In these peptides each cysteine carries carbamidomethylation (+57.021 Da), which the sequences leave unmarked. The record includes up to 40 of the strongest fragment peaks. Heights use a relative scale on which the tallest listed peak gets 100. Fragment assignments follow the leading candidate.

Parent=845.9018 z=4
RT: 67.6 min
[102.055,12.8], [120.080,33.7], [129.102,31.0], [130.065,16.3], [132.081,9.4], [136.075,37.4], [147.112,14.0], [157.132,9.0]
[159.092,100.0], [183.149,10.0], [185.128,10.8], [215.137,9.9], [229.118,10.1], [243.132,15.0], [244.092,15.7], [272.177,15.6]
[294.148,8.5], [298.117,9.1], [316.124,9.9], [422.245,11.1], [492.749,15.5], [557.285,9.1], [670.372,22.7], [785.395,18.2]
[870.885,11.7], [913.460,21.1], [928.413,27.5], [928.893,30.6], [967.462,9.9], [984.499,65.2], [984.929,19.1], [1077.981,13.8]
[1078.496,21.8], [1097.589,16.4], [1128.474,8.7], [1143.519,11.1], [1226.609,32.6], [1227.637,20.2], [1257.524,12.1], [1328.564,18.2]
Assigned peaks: 147.112 is y1 | 294.148 is y2 | 422.245 is y3 | 1128.474 is y9 | 1257.524 is y10 | 1328.564 is y11 | 870.885 is y15 2+ | 928.413 is y16 2+ | 984.929 is y17 2+ | 1077.981 is y18 2+ | 557.285 is b5 | 670.372 is b6 | 785.395 is b7 | 913.460 is b8 | 984.499 is b9 | 492.749 is b9 2+ | 1097.589 is b10 | 1226.609 is b11 | 129.102 is y1-H2O | 967.462 is b9-NH3 | 157.132 is int AI-CO | 185.128 is int AI | 215.137 is int IE-CO | 229.118 is int ID | 243.132 is int IE | 244.092 is int DQ | 102.055 is imm. E | 120.080 is imm. F | 159.092 is imm. W
Best candidate: KIEDAIDQAIEWLDGNQLAEADEFEDKM[+15.9949]K, very strong
Calculated mass: 3379.5766 Da
Backbone bonds with an ion: 16 of 28
Measured neutral mass: 3379.578 Da
Residues the ladder does not order: K1-A5, G15-L18, A21-D26

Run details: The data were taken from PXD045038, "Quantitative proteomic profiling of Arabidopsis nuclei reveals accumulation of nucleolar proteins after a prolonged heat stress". Material from Arabidopsis thaliana was analysed. Recorded for this sample: strain: Col-0; material: seedling nuclei; time: 15-day-old seedlings; medium: MS medium with 1% sucrose; extract: nuclear protein extract. Cleaved with trypsin. Acquisition instrument: Q Exactive Plus.